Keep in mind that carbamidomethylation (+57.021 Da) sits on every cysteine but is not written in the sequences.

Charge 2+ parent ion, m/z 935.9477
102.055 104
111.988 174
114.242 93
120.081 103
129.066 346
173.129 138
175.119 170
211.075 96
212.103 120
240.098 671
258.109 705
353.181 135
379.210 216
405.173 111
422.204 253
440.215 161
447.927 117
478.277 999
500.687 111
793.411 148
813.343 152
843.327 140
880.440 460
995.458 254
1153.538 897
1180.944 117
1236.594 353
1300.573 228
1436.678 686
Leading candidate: EQISLM(+15.99)SADSSLDVGFR, 0.99
PTMs: oxidation on M6
Elemental formula: C78H127N21O30S
Theoretical neutral mass: 1869.8778 Da
Mass error: +1.6 ppm
Bonds covered: 8 of 16
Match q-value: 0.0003
Precursor neutral mass: 1869.881 Da
Residues whose order the peaks leave open: E1-Q2, I3-L5, S7-D9, S11-D13, G15-F16
Labelled peaks: [(102.06, "a1"), (120.08, "F immonium"), (175.12, "y1"), (240.10, "b2-H2O"), (258.11, "b2"), (353.18, "b3-H2O"), (379.21, "y3"), (440.22, "b4-H2O"), (478.28, "y4"), (793.41, "y7"), (880.44, "y8"), (1153.54, "y11"), (1300.57, "y12")]

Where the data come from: Sample conditions: organism: Treponema pedis; material: cell pellet. The proteins underwent trypsin digestion. MS instrument: Q Exactive.